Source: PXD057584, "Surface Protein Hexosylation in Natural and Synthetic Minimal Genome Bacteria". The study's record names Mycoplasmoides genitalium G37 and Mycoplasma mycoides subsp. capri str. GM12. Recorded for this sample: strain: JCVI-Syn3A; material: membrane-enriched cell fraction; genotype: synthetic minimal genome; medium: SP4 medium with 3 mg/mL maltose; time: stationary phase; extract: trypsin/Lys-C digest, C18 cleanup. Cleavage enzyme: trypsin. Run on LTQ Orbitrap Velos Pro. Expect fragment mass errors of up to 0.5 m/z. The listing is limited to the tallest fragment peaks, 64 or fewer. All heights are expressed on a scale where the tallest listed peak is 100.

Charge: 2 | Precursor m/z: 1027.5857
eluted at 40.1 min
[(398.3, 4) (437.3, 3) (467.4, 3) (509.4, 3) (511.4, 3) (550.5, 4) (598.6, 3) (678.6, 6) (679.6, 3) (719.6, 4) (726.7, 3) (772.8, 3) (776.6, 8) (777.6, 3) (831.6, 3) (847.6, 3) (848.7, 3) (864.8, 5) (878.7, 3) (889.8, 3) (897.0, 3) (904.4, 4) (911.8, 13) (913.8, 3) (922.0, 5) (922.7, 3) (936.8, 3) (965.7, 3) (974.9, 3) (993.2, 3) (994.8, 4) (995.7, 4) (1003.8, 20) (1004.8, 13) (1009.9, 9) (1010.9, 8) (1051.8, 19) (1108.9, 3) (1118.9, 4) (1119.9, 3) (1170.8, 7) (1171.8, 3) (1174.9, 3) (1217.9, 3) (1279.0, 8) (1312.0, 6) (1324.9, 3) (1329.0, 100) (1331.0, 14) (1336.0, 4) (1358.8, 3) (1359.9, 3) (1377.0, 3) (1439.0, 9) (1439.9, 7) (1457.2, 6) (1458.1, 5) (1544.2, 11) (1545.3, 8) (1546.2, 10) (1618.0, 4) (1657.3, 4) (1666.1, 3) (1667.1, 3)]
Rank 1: VINALSKPIDNLGPINFTK - confident, 99%
Modified residues: none
Elemental formula: C94H156N24O27
Calculated monoisotopic mass: 2053.1572 Da
Precursor mass error: -0.2 ppm
Bond coverage: 12 of 18
Source protein: ATP synthase subunit alpha (atpA, Q6MS92)
Annotated peaks: y12 1329.0; y9 1003.8; b10 1051.8; y9+i 1004.8; y14 1544.2; b15 1546.2; y7 776.6; b12 1279.0; y14+i 1545.3; y12-NH3 1312.0; y13 1457.2; y16^2 864.8; y17^2 922.0; y13+i 1458.1; y15 1657.3; y10 1118.9; y6 719.6; b13 1336.0; b6 598.6; b5 511.4; y4 509.4; y10+i 1119.9; b7 726.7; y8 889.8; b9 936.8; y14^2 772.8; y7+i 777.6